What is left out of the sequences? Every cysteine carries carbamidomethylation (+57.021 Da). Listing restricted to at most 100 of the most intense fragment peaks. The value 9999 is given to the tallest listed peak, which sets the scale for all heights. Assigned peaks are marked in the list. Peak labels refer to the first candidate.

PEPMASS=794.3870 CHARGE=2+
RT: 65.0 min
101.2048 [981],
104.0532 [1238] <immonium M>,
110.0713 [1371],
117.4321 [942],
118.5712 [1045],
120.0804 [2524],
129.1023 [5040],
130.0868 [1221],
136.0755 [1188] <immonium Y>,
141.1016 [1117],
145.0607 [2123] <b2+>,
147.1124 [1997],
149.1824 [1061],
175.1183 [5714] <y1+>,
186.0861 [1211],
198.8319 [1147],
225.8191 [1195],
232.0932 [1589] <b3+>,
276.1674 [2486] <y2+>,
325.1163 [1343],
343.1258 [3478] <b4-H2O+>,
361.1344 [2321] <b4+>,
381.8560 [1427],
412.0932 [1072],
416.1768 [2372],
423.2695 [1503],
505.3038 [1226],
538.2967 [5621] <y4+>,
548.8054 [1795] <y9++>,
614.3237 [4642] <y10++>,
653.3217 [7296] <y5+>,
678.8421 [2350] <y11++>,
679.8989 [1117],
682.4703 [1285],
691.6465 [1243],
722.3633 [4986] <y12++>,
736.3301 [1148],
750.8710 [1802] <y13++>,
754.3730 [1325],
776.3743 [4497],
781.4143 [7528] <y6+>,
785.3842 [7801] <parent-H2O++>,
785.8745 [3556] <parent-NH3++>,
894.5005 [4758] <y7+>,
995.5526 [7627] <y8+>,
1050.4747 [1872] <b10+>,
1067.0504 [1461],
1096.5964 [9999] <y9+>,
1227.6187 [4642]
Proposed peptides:
  SGSEMTTLKDYVTR (confidence 99%)
Molecular formula: C66H110N18O25S
Error: -1.0 ppm
Matched intensity: 66%
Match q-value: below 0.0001

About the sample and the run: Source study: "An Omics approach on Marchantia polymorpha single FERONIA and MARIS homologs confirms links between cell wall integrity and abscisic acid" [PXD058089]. organism=Marchantia polymorpha. Proteins were subjected to digestion with trypsin. Instrument and fragmentation method: Q Exactive Plus, HCD.